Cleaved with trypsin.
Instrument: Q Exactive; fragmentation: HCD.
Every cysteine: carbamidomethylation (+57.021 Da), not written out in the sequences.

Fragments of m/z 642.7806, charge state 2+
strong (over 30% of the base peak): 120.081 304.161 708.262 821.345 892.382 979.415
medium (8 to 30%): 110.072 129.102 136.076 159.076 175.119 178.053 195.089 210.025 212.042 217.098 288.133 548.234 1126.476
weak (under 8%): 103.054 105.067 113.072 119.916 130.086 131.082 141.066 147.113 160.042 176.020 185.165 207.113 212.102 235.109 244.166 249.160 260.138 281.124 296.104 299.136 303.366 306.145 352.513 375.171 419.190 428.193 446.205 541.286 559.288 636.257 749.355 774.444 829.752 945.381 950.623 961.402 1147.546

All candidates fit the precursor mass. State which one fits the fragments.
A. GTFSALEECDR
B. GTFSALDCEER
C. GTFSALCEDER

C - GTFSALCEDER. Counting the matched b and y ions gives 8 for A, 9 for B and 11 for C.

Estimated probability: 0.99
Labelled peaks: y1 175.119; y2 304.161; y3 419.190; y4 548.234; y5 708.262; y6 821.345; y7 892.382; y8 979.415; y9 1126.476; b2 159.076; b3 306.145; y8-H2O 961.402; b2-H2O 141.066; b3-H2O 288.133; b5-H2O 446.205; b6-H2O 559.288; a2 131.082; int FS-CO 207.113; int FS-H2O 217.098; int FS 235.109; imm F 120.081